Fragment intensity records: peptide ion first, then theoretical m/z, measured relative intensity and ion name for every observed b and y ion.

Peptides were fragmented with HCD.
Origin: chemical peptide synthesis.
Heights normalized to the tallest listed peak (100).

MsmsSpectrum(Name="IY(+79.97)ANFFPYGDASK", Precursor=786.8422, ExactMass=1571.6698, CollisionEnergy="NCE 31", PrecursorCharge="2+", moz=np.array([147.113,234.145,305.182,357.121,420.209,428.158,477.230,542.201,640.294,689.269,737.346,836.338,884.415,1031.483,1145.526,1216.563,1459.593]), height=np.array([2,4,8,56,4,19,14,15,7,16,100,4,39,14,12,23,6]), ann=["y1","y2","y3","b2","y4","b3","y5","b4","y6","b5","y7","b6","y8","y9","y10","y11","y12"])

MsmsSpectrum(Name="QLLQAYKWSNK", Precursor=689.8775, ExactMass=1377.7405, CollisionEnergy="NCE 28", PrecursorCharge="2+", moz=np.array([147.113,242.150,261.156,348.188,355.234,512.764,534.267,554.330,569.306,616.825,625.848,662.362,825.425,896.462,1024.521,1137.605,1250.689]), height=np.array([24,81,20,34,42,17,42,7,37,7,19,34,58,92,80,100,7]), ann=["y1","b2","y2","y3","b3","y8²⁺","y4","b5","y9²⁺","b10²⁺","y10²⁺","y5","y6","y7","y8","y9","y10"])

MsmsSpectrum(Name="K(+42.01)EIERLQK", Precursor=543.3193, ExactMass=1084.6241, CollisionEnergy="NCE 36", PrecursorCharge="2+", moz=np.array([147.113,275.171,300.155,349.695,388.255,413.239,544.357,673.399,698.383,786.483,811.467,915.526,939.526]), height=np.array([31,3,39,9,3,12,17,33,24,100,15,54,21]), ann=["y1","y2","b2","b5²⁺","y3","b3","y4","y5","b5","y6","b6","y7","b7"])

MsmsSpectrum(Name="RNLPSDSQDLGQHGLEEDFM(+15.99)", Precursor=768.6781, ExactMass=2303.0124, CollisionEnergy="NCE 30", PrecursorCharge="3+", moz=np.array([166.053,271.151,313.122,384.235,385.693,428.149,507.236,568.320,683.347,724.847,753.358,770.379,809.900,874.422,898.438,938.943,996.456,1013.465,1069.990,1126.549,1178.478,1183.570,1311.629,1448.688]), height=np.array([100,2,35,14,2,4,3,3,17,8,16,3,10,16,3,10,46,16,11,4,2,2,6,1]), ann=["y1","b2","y2","b3","b7²⁺","y3","b9²⁺","b5","b6","b13²⁺","b14²⁺","b7","b15²⁺","b16²⁺","b8","b17²⁺","b18²⁺","b9","b19²⁺","b10","y10","b11","b12","b13"])

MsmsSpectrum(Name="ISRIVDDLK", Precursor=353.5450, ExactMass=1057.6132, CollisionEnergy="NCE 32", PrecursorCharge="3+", moz=np.array([147.113,201.123,260.197,357.224,375.224,429.756,470.309,473.272,490.251,569.377,589.319,684.404,702.403,799.431]), height=np.array([100,6,83,24,10,2,5,27,9,1,6,3,4,18]), ann=["y1","b2","y2","b3","y3","y7²⁺","b4","y8²⁺","y4","b5","y5","b6","y6","b7"])

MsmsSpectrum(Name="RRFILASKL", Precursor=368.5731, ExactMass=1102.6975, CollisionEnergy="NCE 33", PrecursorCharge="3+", moz=np.array([132.102,157.108,230.643,260.197,287.185,313.210,343.727,347.229,379.245,418.266,422.761,460.278,486.809,531.350,573.362,686.446,757.483,844.515]), height=np.array([100,19,23,65,27,9,72,8,85,12,55,5,77,6,7,21,19,6]), ann=["y1","b2²⁺","b3²⁺","y2","b4²⁺","b2","b5²⁺","y3","b6²⁺","y4","b7²⁺","b3","b8²⁺","y5","b4","b5","b6","b7"])

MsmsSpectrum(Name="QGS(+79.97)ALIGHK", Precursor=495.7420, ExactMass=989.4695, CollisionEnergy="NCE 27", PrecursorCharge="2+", moz=np.array([147.113,186.087,284.172,319.703,341.193,422.689,454.277,567.361,638.398,805.397,844.371,862.418]), height=np.array([35,8,15,3,100,8,76,39,20,9,14,6]), ann=["y1","b2","y2","y6²⁺","y3","b8²⁺","y4","y5","y6","y7","b8","y8"])

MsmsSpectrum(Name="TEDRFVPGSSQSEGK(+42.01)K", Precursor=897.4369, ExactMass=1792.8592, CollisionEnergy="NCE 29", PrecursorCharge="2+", moz=np.array([147.113,317.218,374.240,502.226,503.282,590.314,649.294,724.878,748.362,782.392,805.405,824.384,845.415,892.437,902.437,949.458,989.469,1046.511,1076.501,1145.580,1204.559,1291.591,1420.634,1477.655,1647.761]), height=np.array([21,15,38,8,10,18,11,27,100,29,8,2,2,2,3,4,6,85,3,5,8,5,15,9,5]), ann=["y1","y2","y3","b4","y4","y5","b5","y13²⁺","b6","y14²⁺","y7","b15²⁺","b7","y8","b8","y9","b9","y10","b10","y11","b11","b12","b13","b14","b15"])

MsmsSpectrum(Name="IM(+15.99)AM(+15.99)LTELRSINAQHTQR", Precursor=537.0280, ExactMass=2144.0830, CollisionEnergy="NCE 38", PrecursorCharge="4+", moz=np.array([175.119,261.127,271.146,303.178,332.164,370.694,404.225,441.913,518.610,541.284,556.304,605.316,605.824,662.366,669.343,726.887,740.380,777.411,833.953,854.423,907.471,942.989,1054.539]), height=np.array([34,22,20,9,10,5,36,7,11,54,10,8,5,42,14,35,17,99,100,16,12,3,6]), ann=["y1","b2","y4²⁺","y2","b3","y6²⁺","y3","y11³⁺","y13³⁺","y4","y14³⁺","y15³⁺","y10²⁺","y11²⁺","y5","y12²⁺","y6","y13²⁺","y14²⁺","y7","y15²⁺","y16²⁺","y9"])

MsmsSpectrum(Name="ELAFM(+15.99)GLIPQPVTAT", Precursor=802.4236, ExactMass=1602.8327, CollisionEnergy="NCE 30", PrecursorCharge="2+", moz=np.array([120.066,191.103,243.134,292.150,314.171,461.239,488.271,608.275,665.296,713.383,778.380,826.467,891.464,1116.576]), height=np.array([13,13,11,27,17,5,100,8,19,60,62,12,73,34]), ann=["y1","y2","b2","y3","b3","b4","y5","b5","b6","y7","b7","y8","b8","b10"])